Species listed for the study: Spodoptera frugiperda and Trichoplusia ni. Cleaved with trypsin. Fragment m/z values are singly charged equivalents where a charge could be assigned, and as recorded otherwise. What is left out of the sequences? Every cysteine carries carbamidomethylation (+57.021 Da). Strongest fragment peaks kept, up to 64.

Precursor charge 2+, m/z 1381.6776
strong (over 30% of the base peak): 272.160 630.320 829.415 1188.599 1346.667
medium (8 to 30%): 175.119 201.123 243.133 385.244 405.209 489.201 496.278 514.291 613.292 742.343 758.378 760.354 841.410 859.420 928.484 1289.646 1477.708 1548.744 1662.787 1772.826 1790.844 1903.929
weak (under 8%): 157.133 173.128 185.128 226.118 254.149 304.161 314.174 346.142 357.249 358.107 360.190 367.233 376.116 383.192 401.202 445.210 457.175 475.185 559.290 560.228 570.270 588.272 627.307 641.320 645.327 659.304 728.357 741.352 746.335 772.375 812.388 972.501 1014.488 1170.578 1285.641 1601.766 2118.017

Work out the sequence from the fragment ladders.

Precursor record: m/z 1381.6776 | charge 2+ | neutral mass 2761.341 Da.

y series, read from the C-terminus, beginning at water plus a proton (19.018):
y1 175.119: +156.101 = R
y2 304.161: +129.042 = E
y3 405.209: +101.048 = T
y5 630.320: +225.111 = maybe P + Q; order not shown
y6 758.378: +128.058 = Q
y7 829.415: +71.037 = A
y8 928.484: +99.069 = V
y10 1188.599: +260.115 = maybe L/I + M(+15.99), or P + Y; order not shown
y11 1289.646: +101.047 = T
y12 1346.667: +57.021 = G
y13 1477.708: +131.041 = M
y14 1548.744: +71.036 = A
y15 1662.787: +114.043 = N
y16 1790.844: +128.057 = Q
y17 1903.929: +113.085 = L/I
y19 2118.017: +214.088 = maybe D + V; order not shown
Final y -> MH+: 644.33 = unidentified residues

b ions, from the N-terminus, starting at a proton (1.007):
b2 201.123: +200.116 = maybe L/I + S, or T + V; order not shown
b3 272.160: +71.037 = A
b4 385.244: +113.084 = L/I
b5 514.291: +129.047 = E
b6 645.327: +131.036 = M
b7 760.354: +115.027 = D
b8 859.420: +99.066 = V
b9 972.501: +113.081 = L/I
b 1285.641: +313.140 = unidentified residues

The steps fix <200.116>ALEMDVLQNAMGT<260.115>VAQ<225.111>TER, where a mass stands for residues that they leave open. Each L may be isoleucine.

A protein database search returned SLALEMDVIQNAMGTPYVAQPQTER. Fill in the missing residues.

200.116: SL, 200.116 by calculation
260.115: PY, 260.116 by calculation
225.111: PQ, 225.111 by calculation
Its calculated mass is 2761.342 Da, and the precursor gives 2761.341.

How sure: near certain
Fragment matches:
m/z 175.119: y1 +R
m/z 304.161: y2 +E
m/z 405.209: y3 +T
m/z 630.320: y5 +PQ
m/z 758.378: y6 +Q
m/z 829.415: y7 +A
m/z 928.484: y8 +V
m/z 1188.599: y10 +PY
m/z 1289.646: y11 +T
m/z 1346.667: y12 +G
m/z 1477.708: y13 +M
m/z 1548.744: y14 +A
m/z 1662.787: y15 +N
m/z 1790.844: y16 +Q
m/z 1903.929: y17 +I
m/z 2118.017: y19 +DV
m/z 201.123: b2 +SL
m/z 272.160: b3 +A
m/z 385.244: b4 +L
m/z 514.291: b5 +E
m/z 645.327: b6 +M
m/z 760.354: b7 +D
m/z 859.420: b8 +V
m/z 972.501: b9 +I
m/z 1285.641: b12 +QNA
m/z 613.292: y5-17
m/z 741.352: y6-17
m/z 812.388: y7-17
m/z 1170.578: y10-18
m/z 1772.826: y16-18
m/z 254.149: b3-18
m/z 367.233: b4-18
m/z 496.278: b5-18
m/z 742.343: b7-18
m/z 841.410: b8-18
m/z 173.128: a2
m/z 357.249: a4
m/z 157.133: internal-LA-28
m/z 185.128: internal-LA
m/z 226.118: internal-QP
m/z 243.133: internal-LE
m/z 346.142: internal-MDV
m/z 358.107: internal-EMD-18
m/z 360.190: internal-PYV
m/z 376.116: internal-EMD
m/z 445.210: internal-ALEM
m/z 475.185: internal-EMDV
m/z 489.201: internal-LEMD
m/z 559.290: internal-PYVAQ